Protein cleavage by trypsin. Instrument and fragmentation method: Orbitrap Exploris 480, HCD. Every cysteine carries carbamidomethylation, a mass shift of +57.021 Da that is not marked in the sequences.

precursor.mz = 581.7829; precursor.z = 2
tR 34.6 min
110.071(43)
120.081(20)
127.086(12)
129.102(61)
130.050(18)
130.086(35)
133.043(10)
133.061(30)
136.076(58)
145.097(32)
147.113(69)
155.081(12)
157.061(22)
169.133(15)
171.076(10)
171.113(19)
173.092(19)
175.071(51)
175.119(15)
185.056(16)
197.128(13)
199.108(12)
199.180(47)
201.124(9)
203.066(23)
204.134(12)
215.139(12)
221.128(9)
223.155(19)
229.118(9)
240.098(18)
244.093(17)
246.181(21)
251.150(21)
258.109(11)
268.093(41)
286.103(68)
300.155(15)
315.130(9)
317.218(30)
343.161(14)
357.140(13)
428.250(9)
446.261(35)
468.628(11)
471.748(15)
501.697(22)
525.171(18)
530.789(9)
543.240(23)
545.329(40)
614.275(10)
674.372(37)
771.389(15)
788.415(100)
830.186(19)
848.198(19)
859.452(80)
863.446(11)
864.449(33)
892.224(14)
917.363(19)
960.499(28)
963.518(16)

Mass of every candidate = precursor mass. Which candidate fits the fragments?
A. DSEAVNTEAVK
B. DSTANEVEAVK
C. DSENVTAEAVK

DSTANEVEAVK (B).

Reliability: very strong
Peak assignments:
ion	m/z
y1-18	129.10
y1-17	130.09
internal TA-28	145.10
y1	147.11
internal TA-18	155.08
internal AV	171.11
internal TA	173.09
a2	175.07
b2-18	185.06
internal EV-28	201.12
b2	203.07
internal EV	229.12
internal NE	244.09
y2	246.18
b3-18	286.10
internal VEA	300.16
internal ANE	315.13
y3	317.22
internal NEV	343.16
b4-18	357.14
y4-18	428.25
y4	446.26
y9-18(2+)	471.75
y5	545.33
y6	674.37
y7-17	771.39
y7	788.42
y8	859.45
y9	960.50